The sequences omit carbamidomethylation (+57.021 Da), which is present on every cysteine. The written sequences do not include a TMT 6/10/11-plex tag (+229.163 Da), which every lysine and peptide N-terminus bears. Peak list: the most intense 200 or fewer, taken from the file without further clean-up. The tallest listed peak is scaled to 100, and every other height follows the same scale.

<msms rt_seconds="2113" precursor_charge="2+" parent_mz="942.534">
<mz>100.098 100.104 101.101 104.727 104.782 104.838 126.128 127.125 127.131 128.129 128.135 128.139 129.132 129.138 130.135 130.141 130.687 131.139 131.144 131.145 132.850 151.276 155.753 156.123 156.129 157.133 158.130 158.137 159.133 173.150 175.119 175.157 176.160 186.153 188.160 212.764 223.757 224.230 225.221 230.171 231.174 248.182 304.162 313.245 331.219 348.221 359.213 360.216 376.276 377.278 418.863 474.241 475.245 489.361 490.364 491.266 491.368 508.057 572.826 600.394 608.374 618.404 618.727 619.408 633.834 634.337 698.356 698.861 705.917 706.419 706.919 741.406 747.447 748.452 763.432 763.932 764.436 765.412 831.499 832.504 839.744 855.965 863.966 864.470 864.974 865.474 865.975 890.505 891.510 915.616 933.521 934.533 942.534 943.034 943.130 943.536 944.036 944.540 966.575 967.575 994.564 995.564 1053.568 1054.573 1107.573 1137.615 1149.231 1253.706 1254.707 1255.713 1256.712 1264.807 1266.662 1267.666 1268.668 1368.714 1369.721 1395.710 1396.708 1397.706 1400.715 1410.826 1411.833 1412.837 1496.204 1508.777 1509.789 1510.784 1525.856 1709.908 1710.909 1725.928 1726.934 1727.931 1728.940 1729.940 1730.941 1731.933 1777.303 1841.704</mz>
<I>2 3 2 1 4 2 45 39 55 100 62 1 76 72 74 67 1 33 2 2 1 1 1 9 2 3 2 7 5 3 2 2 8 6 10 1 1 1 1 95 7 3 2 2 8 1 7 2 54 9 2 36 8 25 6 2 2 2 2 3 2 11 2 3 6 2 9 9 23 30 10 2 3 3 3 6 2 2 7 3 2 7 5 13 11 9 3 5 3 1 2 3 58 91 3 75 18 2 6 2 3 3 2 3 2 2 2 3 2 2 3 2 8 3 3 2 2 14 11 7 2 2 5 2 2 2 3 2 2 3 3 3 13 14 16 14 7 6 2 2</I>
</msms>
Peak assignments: tag reporter (128.129), tag ion (230.171), precursor^2 isotope (943.034), tag reporter (129.132), precursor^2 2nd isotope (943.536), tag reporter (130.135), tag reporter (129.138), tag reporter (130.141), tag reporter (128.135), precursor^2 (942.534), tag reporter (127.131), y1 (376.276), tag reporter (126.128), tag reporter (127.125), b2 (474.241), tag reporter (131.139), y7^2 isotope (706.419), y2 (489.361), y7^2 (705.917), precursor^2 3rd isotope (944.036), b7 (1395.710), b7 isotope (1396.708), y3 (618.404), y7^2 2nd isotope (706.919), y1 isotope (377.278), b7^2 isotope (698.861), b7^2 (698.356), b6 (1266.662), a1 (331.219), b2 isotope (475.245), b1 (359.213), b7 2nd isotope (1397.706), b3 (831.499), tag ion isotope (231.174), b6^2 (633.834), y2 isotope (490.364), y5 (890.505), b8 isotope (1509.789), y8^2 (763.432), b4 (994.564), y4 (747.447), b6 isotope (1267.666), y3-H2O (600.394), y3 isotope (619.408), b4 isotope (995.564), b3 isotope (832.504), y4 isotope (748.452), y5 isotope (891.510), b6 2nd isotope (1268.668), b8 (1508.777), tag reporter (131.144), b5 (1137.615), b8 2nd isotope (1510.784), b6^2 isotope (634.337), tag reporter (131.145), y6 (1053.568), y8 (1525.856), y2 2nd isotope (491.368), precursor-H2O^2 (933.521), y7 (1410.826), b1 isotope (360.216), tag reporter (128.139)
ID: EDKYE[Methyl]EEIK [0.90]
Mods: methylation on E5
Formula: C76[13C]12H141N14[15N]3O27
Calculated monoisotopic mass: 1883.0496 Da
Share of listed intensity explained: 82%
Backbone bonds with an ion: 8 of 8
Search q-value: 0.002
Order not fixed by the main ion series: none

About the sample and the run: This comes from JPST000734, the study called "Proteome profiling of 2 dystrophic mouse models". The sample originates from Mus musculus. Sample details: strain: C57BL/6 background; material: tibialis anterior muscle; health: mixed: healthy and Duchenne muscular dystrophy models; multiplexed genotypes: wild type, mdx, mdx52 (3 mice each); fraction: IEF fraction 43. Digestion was done with trypsin. MS instrument: Q Exactive | fragmentation: HCD.